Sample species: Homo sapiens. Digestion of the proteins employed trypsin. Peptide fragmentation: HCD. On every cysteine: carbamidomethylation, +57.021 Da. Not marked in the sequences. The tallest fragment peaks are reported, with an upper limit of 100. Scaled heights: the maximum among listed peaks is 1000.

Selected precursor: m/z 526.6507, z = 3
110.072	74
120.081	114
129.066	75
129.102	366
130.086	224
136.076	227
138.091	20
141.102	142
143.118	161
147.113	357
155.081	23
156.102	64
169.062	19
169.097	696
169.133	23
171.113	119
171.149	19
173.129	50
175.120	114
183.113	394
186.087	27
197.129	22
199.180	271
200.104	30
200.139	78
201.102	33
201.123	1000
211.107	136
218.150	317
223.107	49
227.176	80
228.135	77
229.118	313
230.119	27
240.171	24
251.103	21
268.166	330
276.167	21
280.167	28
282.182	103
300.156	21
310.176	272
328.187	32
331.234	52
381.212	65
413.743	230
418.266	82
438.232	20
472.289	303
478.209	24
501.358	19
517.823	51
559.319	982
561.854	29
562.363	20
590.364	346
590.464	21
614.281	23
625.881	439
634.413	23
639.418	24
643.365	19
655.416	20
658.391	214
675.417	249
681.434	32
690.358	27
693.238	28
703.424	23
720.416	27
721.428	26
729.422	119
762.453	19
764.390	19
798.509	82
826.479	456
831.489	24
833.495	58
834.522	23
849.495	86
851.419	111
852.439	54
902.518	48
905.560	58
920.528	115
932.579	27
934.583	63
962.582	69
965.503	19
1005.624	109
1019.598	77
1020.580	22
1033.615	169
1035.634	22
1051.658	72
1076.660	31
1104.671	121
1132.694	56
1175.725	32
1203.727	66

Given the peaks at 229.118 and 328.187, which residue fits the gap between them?
Spacing 99.069 -> valine (V), residue mass 99.068.

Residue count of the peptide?
A total of 16 residues.

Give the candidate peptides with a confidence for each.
{"EVVAGAPRPGLLSLAK": 0.99}

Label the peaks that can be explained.
y1-18 129.102
y1-17 130.086
y1 147.113
int AGA 200.104
y2-18 200.139
a2 201.123
b2-18 211.107
y2 218.150
int VAG 228.135
b2 229.118
int PGL 268.166
b3-18 310.176
b3 328.187
y3 331.234
b4-18 381.212
y4 418.266
b5-18 438.232
y10-17^2 517.823
y11^2 561.854
y12^2 590.364
y13^2 625.881
y14^2 675.417
y8 798.509
y10 1051.658